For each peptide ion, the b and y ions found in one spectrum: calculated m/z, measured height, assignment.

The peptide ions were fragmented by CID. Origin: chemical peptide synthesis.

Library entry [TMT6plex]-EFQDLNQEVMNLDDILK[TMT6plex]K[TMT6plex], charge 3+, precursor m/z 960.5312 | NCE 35
  moz:359.2128; intensity:26; annotation:b1
  moz:376.2757; intensity:65; annotation:y1
  moz:423.8125; intensity:16; annotation:y3²⁺
  moz:480.3545; intensity:94; annotation:y4²⁺
  moz:506.2812; intensity:16; annotation:b2
  moz:537.8680; intensity:65; annotation:y5²⁺
  moz:595.3815; intensity:32; annotation:y6²⁺
  moz:634.3398; intensity:29; annotation:b3
  moz:651.9235; intensity:23; annotation:y7²⁺
  moz:708.9449; intensity:6; annotation:y8²⁺
  moz:733.5336; intensity:45; annotation:y2
  moz:749.3668; intensity:100; annotation:b4
  moz:774.4652; intensity:35; annotation:y9²⁺
  moz:823.9994; intensity:42; annotation:y10²⁺
  moz:846.6177; intensity:65; annotation:y3
  moz:862.4508; intensity:71; annotation:b5
  moz:888.5207; intensity:26; annotation:y11²⁺
  moz:976.4937; intensity:29; annotation:b6
  moz:1009.5715; intensity:32; annotation:y13²⁺
  moz:1066.1135; intensity:81; annotation:y14²⁺
  moz:1074.7288; intensity:23; annotation:y5
  moz:1104.5522; intensity:16; annotation:b7
  moz:1123.6270; intensity:19; annotation:y15²⁺
  moz:1187.6562; intensity:16; annotation:y16²⁺
  moz:1189.7556; intensity:39; annotation:y6
  moz:1233.5948; intensity:19; annotation:b8
  moz:1252.6589; intensity:74; annotation:b17²⁺
  moz:1261.1904; intensity:42; annotation:y17²⁺
  moz:1302.8397; intensity:16; annotation:y7
  moz:1332.6633; intensity:26; annotation:b9
  moz:1416.8827; intensity:23; annotation:y8
  moz:1463.7039; intensity:23; annotation:b10
  moz:1547.9231; intensity:16; annotation:y9
  moz:1577.7467; intensity:10; annotation:b11
  moz:1646.9916; intensity:10; annotation:y10
  moz:1690.8308; intensity:10; annotation:b12
  moz:1805.8578; intensity:13; annotation:b13
  moz:1904.0927; intensity:10; annotation:y12
  moz:1920.8846; intensity:19; annotation:b14

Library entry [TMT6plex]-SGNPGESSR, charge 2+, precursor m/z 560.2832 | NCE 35
  moz:175.1190; intensity:17; annotation:y1
  moz:239.6164; intensity:2; annotation:y4²⁺
  moz:262.1510; intensity:6; annotation:y2
  moz:317.2022; intensity:10; annotation:b1
  moz:349.1830; intensity:63; annotation:y3
  moz:374.2237; intensity:6; annotation:b2
  moz:478.2256; intensity:3; annotation:y4
  moz:488.2666; intensity:100; annotation:b3
  moz:535.2471; intensity:6; annotation:y5
  moz:585.3194; intensity:3; annotation:b4
  moz:632.2998; intensity:38; annotation:y6
  moz:642.3409; intensity:18; annotation:b5
  moz:746.3428; intensity:7; annotation:y7
  moz:771.3834; intensity:92; annotation:b6
  moz:803.3642; intensity:24; annotation:y8
  moz:858.4155; intensity:24; annotation:b7
  moz:945.4475; intensity:27; annotation:b8

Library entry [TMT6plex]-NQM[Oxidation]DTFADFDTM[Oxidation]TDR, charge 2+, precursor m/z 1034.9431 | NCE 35
  moz:344.2131; intensity:7; annotation:b1
  moz:472.2717; intensity:14; annotation:b2
  moz:639.2767; intensity:71; annotation:y5
  moz:734.3340; intensity:50; annotation:b4
  moz:835.3817; intensity:7; annotation:b5
  moz:901.3720; intensity:93; annotation:y7
  moz:982.4501; intensity:14; annotation:b6
  moz:1016.3989; intensity:14; annotation:y8
  moz:1053.4873; intensity:14; annotation:b7
  moz:1087.4360; intensity:7; annotation:y9
  moz:1168.5142; intensity:100; annotation:b8
  moz:1315.5826; intensity:7; annotation:b9
  moz:1335.5521; intensity:64; annotation:y11
  moz:1430.6096; intensity:79; annotation:b10
  moz:1597.6145; intensity:7; annotation:y13
  moz:1894.7672; intensity:21; annotation:b14

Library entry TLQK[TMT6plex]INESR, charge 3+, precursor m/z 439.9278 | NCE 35
  moz:175.1190; intensity:2; annotation:y1
  moz:215.1390; intensity:11; annotation:b2
  moz:262.1510; intensity:5; annotation:y2
  moz:343.1976; intensity:4; annotation:b3
  moz:350.7314; intensity:35; annotation:b4²⁺
  moz:391.1936; intensity:8; annotation:y3
  moz:407.2734; intensity:12; annotation:b5²⁺
  moz:464.2949; intensity:20; annotation:b6²⁺
  moz:488.2929; intensity:29; annotation:y6²⁺
  moz:505.2365; intensity:26; annotation:y4
  moz:528.8162; intensity:15; annotation:b7²⁺
  moz:552.3221; intensity:100; annotation:y7²⁺
  moz:572.3322; intensity:2; annotation:b8²⁺
  moz:608.8642; intensity:1; annotation:y8²⁺
  moz:618.3206; intensity:14; annotation:y5
  moz:700.4555; intensity:1; annotation:b4

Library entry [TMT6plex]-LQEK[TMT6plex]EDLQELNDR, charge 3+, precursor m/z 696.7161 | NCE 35
  moz:343.2543; intensity:5; annotation:b1
  moz:387.6907; intensity:1; annotation:y6²⁺
  moz:404.1888; intensity:1; annotation:y3
  moz:471.3128; intensity:4; annotation:b2
  moz:479.3103; intensity:3; annotation:b4²⁺
  moz:517.2729; intensity:11; annotation:y4
  moz:543.8316; intensity:10; annotation:b5²⁺
  moz:600.3555; intensity:14; annotation:b3
  moz:601.3451; intensity:100; annotation:b6²⁺
  moz:646.3155; intensity:4; annotation:y5
  moz:657.8871; intensity:6; annotation:b7²⁺
  moz:721.9164; intensity:15; annotation:b8²⁺
  moz:744.8964; intensity:13; annotation:y10²⁺
  moz:774.3741; intensity:4; annotation:y6
  moz:786.4377; intensity:32; annotation:b9²⁺
  moz:809.4177; intensity:5; annotation:y11²⁺
  moz:842.9797; intensity:10; annotation:b10²⁺
  moz:873.4470; intensity:10; annotation:y12²⁺
  moz:887.4581; intensity:45; annotation:y7
  moz:900.0012; intensity:10; annotation:b11²⁺
  moz:957.6133; intensity:75; annotation:b4
  moz:1002.4850; intensity:6; annotation:y8
  moz:1131.5277; intensity:1; annotation:y9
  moz:1201.6829; intensity:1; annotation:b6
  moz:1314.7670; intensity:2; annotation:b7

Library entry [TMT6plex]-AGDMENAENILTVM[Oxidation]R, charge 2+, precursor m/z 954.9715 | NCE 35
  moz:301.2073; intensity:8; annotation:b1
  moz:358.2288; intensity:5; annotation:b2
  moz:421.2228; intensity:2; annotation:y3
  moz:473.2557; intensity:100; annotation:b3
  moz:522.2704; intensity:6; annotation:y4
  moz:531.7842; intensity:4; annotation:y9²⁺
  moz:588.8057; intensity:2; annotation:y10²⁺
  moz:604.2962; intensity:8; annotation:b4
  moz:635.3545; intensity:7; annotation:y5
  moz:718.8472; intensity:3; annotation:y12²⁺
  moz:733.3388; intensity:28; annotation:b5
  moz:748.4386; intensity:4; annotation:y6
  moz:776.3607; intensity:3; annotation:y13²⁺
  moz:804.8715; intensity:3; annotation:y14²⁺
  moz:847.3817; intensity:14; annotation:b6
  moz:862.4815; intensity:19; annotation:y7
  moz:918.4188; intensity:16; annotation:b7
  moz:991.5241; intensity:7; annotation:y8
  moz:1047.4614; intensity:34; annotation:b8
  moz:1062.5612; intensity:9; annotation:y9
  moz:1161.5044; intensity:19; annotation:b9
  moz:1176.6041; intensity:20; annotation:y10
  moz:1274.5884; intensity:26; annotation:b10
  moz:1305.6467; intensity:8; annotation:y11
  moz:1387.6725; intensity:29; annotation:b11
  moz:1436.6873; intensity:76; annotation:y12
  moz:1488.7202; intensity:6; annotation:b12
  moz:1551.7141; intensity:3; annotation:y13
  moz:1587.7886; intensity:6; annotation:b13
  moz:1608.7356; intensity:11; annotation:y14
  moz:1734.8240; intensity:6; annotation:b14

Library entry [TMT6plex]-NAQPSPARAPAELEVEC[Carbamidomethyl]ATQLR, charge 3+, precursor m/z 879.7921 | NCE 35
  moz:288.2030; intensity:2; annotation:y2
  moz:344.2131; intensity:15; annotation:b1
  moz:415.2502; intensity:17; annotation:b2
  moz:416.2616; intensity:5; annotation:y3
  moz:517.3093; intensity:7; annotation:y4
  moz:526.2960; intensity:26; annotation:b8²⁺
  moz:543.3088; intensity:48; annotation:b3
  moz:553.2690; intensity:3; annotation:y9²⁺
  moz:561.8145; intensity:10; annotation:b9²⁺
  moz:588.3464; intensity:8; annotation:y5
  moz:610.3409; intensity:3; annotation:b10²⁺
  moz:640.3616; intensity:2; annotation:b4
  moz:645.8594; intensity:7; annotation:b11²⁺
  moz:674.3323; intensity:2; annotation:y11²⁺
  moz:710.3807; intensity:51; annotation:b12²⁺
  moz:727.3936; intensity:15; annotation:b5
  moz:748.3770; intensity:27; annotation:y6
  moz:758.3772; intensity:5; annotation:y13²⁺
  moz:766.9228; intensity:14; annotation:b13²⁺
  moz:793.8958; intensity:4; annotation:y14²⁺
  moz:824.4464; intensity:2; annotation:b6
  moz:831.4441; intensity:64; annotation:b14²⁺
  moz:871.9464; intensity:3; annotation:y15²⁺
  moz:895.4835; intensity:3; annotation:b7
  moz:907.4649; intensity:1; annotation:y16²⁺
  moz:945.4996; intensity:35; annotation:b16²⁺
  moz:955.9913; intensity:10; annotation:y17²⁺
  moz:976.4880; intensity:23; annotation:y8
  moz:999.5073; intensity:8; annotation:y18²⁺
  moz:1025.5149; intensity:11; annotation:b17²⁺
  moz:1048.0337; intensity:100; annotation:y19²⁺
  moz:1051.5846; intensity:3; annotation:b8
  moz:1061.0334; intensity:6; annotation:b18²⁺
  moz:1105.5306; intensity:19; annotation:y9
  moz:1111.5573; intensity:16; annotation:b19²⁺
  moz:1112.0630; intensity:10; annotation:y20²⁺
  moz:1122.6217; intensity:2; annotation:b9
  moz:1147.5815; intensity:35; annotation:y21²⁺
  moz:1175.5865; intensity:22; annotation:b20²⁺
  moz:1218.6147; intensity:25; annotation:y10
  moz:1219.6744; intensity:15; annotation:b10
  moz:1232.1287; intensity:9; annotation:b21²⁺
  moz:1290.7115; intensity:1; annotation:b11
  moz:1347.6573; intensity:6; annotation:y11
  moz:1418.6945; intensity:3; annotation:y12
  moz:1419.7542; intensity:3; annotation:b12
  moz:1515.7472; intensity:13; annotation:y13
  moz:1586.7843; intensity:7; annotation:y14
  moz:1661.8809; intensity:2; annotation:b14
  moz:1760.9492; intensity:1; annotation:b15